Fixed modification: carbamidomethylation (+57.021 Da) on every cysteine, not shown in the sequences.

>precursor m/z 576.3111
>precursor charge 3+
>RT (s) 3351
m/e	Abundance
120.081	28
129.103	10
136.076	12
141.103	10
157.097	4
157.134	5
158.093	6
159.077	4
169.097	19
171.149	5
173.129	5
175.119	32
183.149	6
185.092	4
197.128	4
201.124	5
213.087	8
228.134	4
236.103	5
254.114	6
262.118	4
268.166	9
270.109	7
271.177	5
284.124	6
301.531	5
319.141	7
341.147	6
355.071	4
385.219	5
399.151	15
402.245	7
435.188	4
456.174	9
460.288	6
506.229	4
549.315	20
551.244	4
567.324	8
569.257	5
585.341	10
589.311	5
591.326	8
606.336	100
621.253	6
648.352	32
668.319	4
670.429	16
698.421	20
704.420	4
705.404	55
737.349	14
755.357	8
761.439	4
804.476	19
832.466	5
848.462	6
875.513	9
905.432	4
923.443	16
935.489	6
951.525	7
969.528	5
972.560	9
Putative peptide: LGPDADVSPAVVGFNLR
Probability: 0.99
Modified residues: none
Theoretical neutral mass: 1725.9050 Da
Mass error: +3.8 ppm
Backbone bonds with an ion: 11 of 16
Source protein: YbhB/YbcL family Raf kinase inhibitor-like protein (OGH68_07780, A0ABY6I546)
Order not fixed by the main ion series: L1-P3, D4-D6, N15-L16
Ions assigned: {"175.119": "y1", "402.245": "y3", "549.315": "y4", "606.336": "y5", "705.404": "y6", "804.476": "y7", "875.513": "y8", "972.560": "y9", "268.166": "b3", "569.257": "b6", "668.319": "b7", "755.357": "b8", "923.443": "b10", "158.093": "y1-NH3", "271.177": "y2-NH3", "385.219": "y3-NH3", "589.311": "y5-NH3", "551.244": "b6-H2O", "737.349": "b8-H2O", "905.432": "b10-H2O", "129.103": "internal-VG-CO", "141.103": "internal-PA-CO", "157.097": "internal-VG", "169.097": "internal-PA", "185.092": "internal-SP", "213.087": "internal-PD", "228.134": "internal-NL", "262.118": "internal-FN", "270.109": "internal-GPD", "284.124": "internal-PDA", "319.141": "internal-GFN", "341.147": "internal-GPDA", "399.151": "internal-PDAD", "120.081": "imm F"}

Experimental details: Origin (species): Streptomyces peucetius subsp. caesius. Digested with trypsin. Note that the data were acquired on Q Exactive HF with HCD fragmentation.